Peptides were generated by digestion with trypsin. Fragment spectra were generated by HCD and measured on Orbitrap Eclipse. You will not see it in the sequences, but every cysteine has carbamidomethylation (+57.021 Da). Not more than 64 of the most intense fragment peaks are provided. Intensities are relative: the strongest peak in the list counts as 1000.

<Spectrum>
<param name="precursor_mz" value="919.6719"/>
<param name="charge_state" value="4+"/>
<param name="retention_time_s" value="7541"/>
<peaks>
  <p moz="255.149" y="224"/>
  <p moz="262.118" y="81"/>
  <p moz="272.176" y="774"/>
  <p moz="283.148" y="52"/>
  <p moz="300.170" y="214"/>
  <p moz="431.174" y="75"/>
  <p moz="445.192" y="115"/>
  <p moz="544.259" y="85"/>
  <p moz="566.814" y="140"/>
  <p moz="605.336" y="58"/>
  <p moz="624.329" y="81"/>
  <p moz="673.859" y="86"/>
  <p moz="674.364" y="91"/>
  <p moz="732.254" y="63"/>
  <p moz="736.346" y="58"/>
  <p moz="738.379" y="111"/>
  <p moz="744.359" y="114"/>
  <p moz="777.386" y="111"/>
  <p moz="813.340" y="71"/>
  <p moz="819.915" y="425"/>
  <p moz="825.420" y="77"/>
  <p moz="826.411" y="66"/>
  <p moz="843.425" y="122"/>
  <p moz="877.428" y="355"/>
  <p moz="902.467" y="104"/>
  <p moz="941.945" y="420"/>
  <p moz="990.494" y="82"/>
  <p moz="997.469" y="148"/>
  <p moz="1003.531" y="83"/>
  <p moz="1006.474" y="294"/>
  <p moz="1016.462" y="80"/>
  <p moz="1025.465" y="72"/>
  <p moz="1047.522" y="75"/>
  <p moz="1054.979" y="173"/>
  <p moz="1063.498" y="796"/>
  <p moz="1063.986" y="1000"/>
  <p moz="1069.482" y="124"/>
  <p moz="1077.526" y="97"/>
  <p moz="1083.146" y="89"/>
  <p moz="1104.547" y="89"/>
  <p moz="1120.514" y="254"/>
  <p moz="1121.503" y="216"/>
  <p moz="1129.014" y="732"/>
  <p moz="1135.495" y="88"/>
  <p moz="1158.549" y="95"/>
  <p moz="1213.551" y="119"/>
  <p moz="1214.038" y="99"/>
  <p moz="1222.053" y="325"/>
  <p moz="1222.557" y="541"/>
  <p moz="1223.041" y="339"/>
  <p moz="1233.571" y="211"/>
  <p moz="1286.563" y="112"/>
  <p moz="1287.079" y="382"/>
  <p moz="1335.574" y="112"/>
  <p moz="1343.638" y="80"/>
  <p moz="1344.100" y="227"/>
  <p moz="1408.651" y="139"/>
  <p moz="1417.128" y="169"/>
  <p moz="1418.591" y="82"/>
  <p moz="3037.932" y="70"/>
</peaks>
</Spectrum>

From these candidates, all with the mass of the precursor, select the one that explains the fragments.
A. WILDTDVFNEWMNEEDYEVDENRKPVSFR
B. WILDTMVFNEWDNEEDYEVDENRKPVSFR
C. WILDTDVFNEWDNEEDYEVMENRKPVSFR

Chosen: A (WILDTDVFNEWMNEEDYEVDENRKPVSFR).

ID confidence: confident, 99%
Ions assigned:
262.12 → internal-FN
272.18 → a2
300.17 → b2
431.17 → internal-DTDV
445.19 → internal-LDTD
566.81 → y9^2
605.34 → y5
624.33 → y10^2
673.86 → y11^2
674.36 → y11^2 iso1
738.38 → y12^2
744.36 → b6
819.92 → y13^2
825.42 → b7-18
843.43 → b7
877.43 → y14^2
941.95 → y15^2
990.49 → b8
997.47 → y16-18^2
1006.47 → y16^2
1016.46 → y24^3
1054.98 → y17-17^2
1063.50 → y17^2
1104.55 → b9
1120.51 → y18-17^2
1129.01 → y18^2
1213.55 → y19-17^2
1222.05 → y19^2
1222.56 → y19^2 iso1
1233.57 → b10
1286.56 → y20^2
1417.13 → y22^2